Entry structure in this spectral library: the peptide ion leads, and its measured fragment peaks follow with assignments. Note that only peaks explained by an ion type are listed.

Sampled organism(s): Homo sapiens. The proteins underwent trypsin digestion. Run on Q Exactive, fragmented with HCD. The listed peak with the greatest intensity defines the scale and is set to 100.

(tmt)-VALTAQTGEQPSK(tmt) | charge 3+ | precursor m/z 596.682
159.076|11% int(TG),187.071|7% int(GE),200.103|4% int(AQ),230.170|39% whole tag,280.684|10% y3++,288.119|5% int(TGE)
301.244|8% a1+,329.239|14% b1+,335.708|10% y4-H2O++,376.276|35% y1+,400.276|26% b2+,463.308|32% y2+
485.364|4% a3+,513.360|31% b3+,560.361|100% y3+,614.408|41% b4+,667.433|9% b5-H2O+,671.394|14% y4-NH3+
685.445|27% b5+,813.503|17% b6+,1100.621|5% b9+
Estimated confidence: confident